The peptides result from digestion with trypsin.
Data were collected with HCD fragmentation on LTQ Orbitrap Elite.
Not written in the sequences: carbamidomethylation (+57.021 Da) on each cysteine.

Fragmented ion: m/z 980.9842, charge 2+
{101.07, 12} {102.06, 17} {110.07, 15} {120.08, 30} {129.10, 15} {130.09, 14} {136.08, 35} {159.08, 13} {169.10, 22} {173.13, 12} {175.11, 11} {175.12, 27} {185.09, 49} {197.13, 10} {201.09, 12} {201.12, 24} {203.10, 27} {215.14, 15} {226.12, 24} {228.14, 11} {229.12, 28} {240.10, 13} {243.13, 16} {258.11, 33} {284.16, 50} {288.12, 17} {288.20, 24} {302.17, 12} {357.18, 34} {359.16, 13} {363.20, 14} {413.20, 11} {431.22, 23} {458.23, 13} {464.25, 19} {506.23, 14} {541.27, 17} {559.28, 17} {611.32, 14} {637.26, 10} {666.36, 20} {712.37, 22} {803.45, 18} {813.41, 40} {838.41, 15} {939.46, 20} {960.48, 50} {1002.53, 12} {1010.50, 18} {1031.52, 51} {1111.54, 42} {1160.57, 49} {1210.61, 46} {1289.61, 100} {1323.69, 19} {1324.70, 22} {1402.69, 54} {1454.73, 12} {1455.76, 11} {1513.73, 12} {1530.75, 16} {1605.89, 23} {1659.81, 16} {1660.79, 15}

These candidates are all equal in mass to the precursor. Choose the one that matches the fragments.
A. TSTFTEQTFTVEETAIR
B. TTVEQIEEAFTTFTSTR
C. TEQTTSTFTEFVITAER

B

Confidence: secure
Matched peaks: y11 = 1289.61; y12 = 1402.69; y9 = 1031.52; b3-H2O = 284.16; y8 = 960.48; b2-H2O = 185.09; y10 = 1160.57; y7 = 813.41; VEQ internal = 357.18; EQ internal = 258.11; imm F = 120.08; VE internal = 229.12; y1 = 175.12; b2 = 203.10; TV internal = 201.12; b4 = 431.22; y6 = 712.37; y4 = 464.25; b5-H2O = 541.27; b5 = 559.28; imm E = 102.06; IE internal = 243.13; y13 = 1530.75; y14 = 1659.81; IE-CO internal = 215.14; y3 = 363.20; y5 = 611.32; EQ-H2O internal = 240.10; TVEQ internal = 458.23; imm Q = 101.07; TV-CO internal = 173.13; b3 = 302.17; y13-NH3 = 1513.73; EA internal = 201.09; b4-H2O = 413.20